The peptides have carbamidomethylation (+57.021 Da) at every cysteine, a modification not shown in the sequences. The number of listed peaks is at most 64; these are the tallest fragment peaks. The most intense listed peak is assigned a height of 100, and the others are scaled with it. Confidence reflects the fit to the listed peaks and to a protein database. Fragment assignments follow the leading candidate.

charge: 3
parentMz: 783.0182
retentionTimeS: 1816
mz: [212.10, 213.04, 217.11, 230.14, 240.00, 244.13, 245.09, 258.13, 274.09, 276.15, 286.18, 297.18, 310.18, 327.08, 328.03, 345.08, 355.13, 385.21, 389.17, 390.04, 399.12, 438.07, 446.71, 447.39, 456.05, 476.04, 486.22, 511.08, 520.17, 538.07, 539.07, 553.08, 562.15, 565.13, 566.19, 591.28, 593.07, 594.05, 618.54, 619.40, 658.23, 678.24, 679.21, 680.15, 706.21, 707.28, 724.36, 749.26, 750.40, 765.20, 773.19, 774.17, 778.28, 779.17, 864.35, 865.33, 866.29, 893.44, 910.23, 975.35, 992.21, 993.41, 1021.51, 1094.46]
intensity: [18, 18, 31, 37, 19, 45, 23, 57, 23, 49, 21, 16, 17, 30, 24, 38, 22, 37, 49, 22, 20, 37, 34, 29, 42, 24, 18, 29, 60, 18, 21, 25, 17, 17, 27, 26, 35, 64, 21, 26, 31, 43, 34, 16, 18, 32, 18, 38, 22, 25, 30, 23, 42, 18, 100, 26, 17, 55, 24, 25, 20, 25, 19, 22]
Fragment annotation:
y2 +EK: 276.15
y3 +I: 389.17
y4 +M: 520.17
y5 +A: 591.28
y7 +AS: 749.26
y8 +D: 864.35
b2 +QE: 258.13
b6: 724.36
b8 +AD: 910.23
y9-NH3: 975.35
b2-H2O: 240.00
b3-H2O: 355.13
b6-H2O: 706.21
a2: 230.14
a3: 345.08
b8 2+ or b4-H2O: 456.05
y6 or b12 2+: 678.24
y7 13C: 750.40
y8 13C: 865.33
ID: QEDTHLADQTDTQDASAMIEK (0.99)
PTMs: none
Error: +2.0 ppm
Explained intensity: 37%
Bonds covered: 9 of 20
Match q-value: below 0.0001
From protein: Uncharacterized protein YrvD (yrvD, O32045)
Protein positions: 85-105
Protein's organism: Bacillus subtilis
Residues the ladder does not order: Q1-E2, D3-L6, A7-D8, Q9-Q13, A15-S16, E20-K21

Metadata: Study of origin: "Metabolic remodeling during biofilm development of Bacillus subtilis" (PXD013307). The sample derives from Bacillus subtilis subsp. subtilis NCIB 3610 = ATCC 6051 = DSM 10. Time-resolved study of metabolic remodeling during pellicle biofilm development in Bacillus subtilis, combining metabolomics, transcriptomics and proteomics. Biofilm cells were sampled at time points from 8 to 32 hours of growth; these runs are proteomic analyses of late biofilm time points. Recorded for this sample: strain: NCIB 3610; material: pellicle biofilm cells; time: 32 h. The proteins underwent trypsin digestion. Acquired with HCD fragmentation. Fragment masses are of low resolution, good to about 0.5 m/z.